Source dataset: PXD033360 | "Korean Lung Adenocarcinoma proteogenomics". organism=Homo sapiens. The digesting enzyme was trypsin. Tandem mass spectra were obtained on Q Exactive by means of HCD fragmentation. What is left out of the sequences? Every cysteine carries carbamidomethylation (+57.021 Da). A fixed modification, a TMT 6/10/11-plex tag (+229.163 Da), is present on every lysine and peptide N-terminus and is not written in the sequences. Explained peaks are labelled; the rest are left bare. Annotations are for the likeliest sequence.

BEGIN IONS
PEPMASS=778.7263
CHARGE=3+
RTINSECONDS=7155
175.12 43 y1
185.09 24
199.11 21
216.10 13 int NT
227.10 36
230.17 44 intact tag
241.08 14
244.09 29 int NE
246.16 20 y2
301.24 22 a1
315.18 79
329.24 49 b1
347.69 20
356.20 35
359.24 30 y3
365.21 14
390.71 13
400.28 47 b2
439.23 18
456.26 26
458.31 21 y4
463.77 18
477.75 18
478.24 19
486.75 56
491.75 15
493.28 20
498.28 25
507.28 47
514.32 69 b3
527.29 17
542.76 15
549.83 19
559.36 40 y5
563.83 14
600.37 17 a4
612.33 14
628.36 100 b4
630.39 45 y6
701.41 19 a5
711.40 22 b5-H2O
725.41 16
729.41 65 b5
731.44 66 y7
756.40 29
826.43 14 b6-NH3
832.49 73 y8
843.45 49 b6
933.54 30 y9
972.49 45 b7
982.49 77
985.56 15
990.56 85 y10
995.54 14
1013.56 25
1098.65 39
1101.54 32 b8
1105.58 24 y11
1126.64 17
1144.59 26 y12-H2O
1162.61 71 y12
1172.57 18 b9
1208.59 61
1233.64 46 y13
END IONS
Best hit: VANNTNEEAGDGTTTATVLAR
Chance of being right: 99%
Modifications: only the fixed ones; Formula: C92[13C]4H161N28[15N]O38; Error: -3.9 ppm; Explained intensity: 59%; Bonds covered: 20 of 20; Protein match: 60 kDa heat shock protein, mitochondrial (HSPD1, P10809); Protein positions: 101-121; Organism: Homo sapiens; Specificity: one end was not made by the enzyme